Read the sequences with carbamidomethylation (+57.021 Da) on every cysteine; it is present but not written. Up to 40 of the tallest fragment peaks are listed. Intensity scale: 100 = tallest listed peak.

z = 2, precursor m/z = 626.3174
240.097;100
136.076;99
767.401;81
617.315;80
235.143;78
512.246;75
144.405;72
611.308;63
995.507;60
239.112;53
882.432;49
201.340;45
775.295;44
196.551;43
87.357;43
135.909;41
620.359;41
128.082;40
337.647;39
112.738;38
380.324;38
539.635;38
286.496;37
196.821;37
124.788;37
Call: QQLDGVVYSSR - 99%
Calculated monoisotopic mass: 1250.6255 Da
Precursor mass error: -4.2 ppm
Bond coverage: 5 of 10
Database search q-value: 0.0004
Taxon: Sparus aurata
Precursor neutral mass: 1250.620 Da
Residues whose order the peaks leave open: G5-V6, Y8-R11
Ion assignments: imm(Y) = 136.076, b2-H2O = 239.112, b2-NH3 = 240.097, y4 = 512.246, y5 = 611.308, precursor-H2O++ = 617.315, y7 = 767.401, y8 = 882.432, y9 = 995.507

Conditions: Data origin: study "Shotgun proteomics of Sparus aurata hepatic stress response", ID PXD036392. The origin of the sample is Sparus aurata. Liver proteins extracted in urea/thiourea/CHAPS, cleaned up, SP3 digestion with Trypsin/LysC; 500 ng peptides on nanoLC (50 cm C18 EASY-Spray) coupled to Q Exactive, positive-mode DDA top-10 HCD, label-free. Recorded for this sample: material: liver; trial: hypoxia; time: 48 h. The proteins had been digested by trypsin. The mass spectrometer was Q Exactive.